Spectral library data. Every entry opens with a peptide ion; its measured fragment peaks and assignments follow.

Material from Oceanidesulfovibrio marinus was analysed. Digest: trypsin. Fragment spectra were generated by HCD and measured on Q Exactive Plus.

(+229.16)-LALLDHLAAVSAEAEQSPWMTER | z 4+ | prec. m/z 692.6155
1105.589;92.4
1104.587;27.7
1048.568;21.6
1034.470;9.4 "y8"
935.484;100.0
934.481;50.1
917.474;9.5
906.408;18.5 "y7"
819.380;39.1 "y6"
807.426;12.4
767.444;24.5 "b13++"
750.405;16.3
749.402;13.5
722.328;10.8 "y5"
708.390;11.9
667.405;10.5 "b11++"
663.373;28.1
662.370;26.8
658.400;24.5 "b11-H2O++"
623.889;22.9 "b10++"
574.355;52.9 "b9++"
553.298;32.3
552.797;10.6
547.343;22.3
544.788;12.2
544.291;12.1
539.299;9.4
538.837;32.4 "b8++"
536.248;10.3 "y4"
524.788;34.9
524.285;11.7
515.782;13.2
503.317;16.5 "b7++"
493.272;11.5
468.246;28.1
467.744;16.4
459.240;25.1
458.739;13.3
450.262;11.5
448.275;9.8
446.775;21.9 "b6++"
412.730;16.5
412.228;9.5
410.194;17.0 "y6++"
405.208;10.0 "y3"
404.216;15.6
403.721;14.9
403.223;9.7
395.211;41.7
394.710;31.0
393.722;10.2
376.275;9.5
279.169;18.5
273.119;14.2
201.087;16.2
186.087;20.1
175.119;10.8 "y1"
171.112;28.0
166.086;25.7
143.118;34.4
120.081;12.3
110.071;9.3 "imm. H"
102.055;20.9 "imm. E"
101.071;14.1 "imm. Q"
Match confidence: 0.99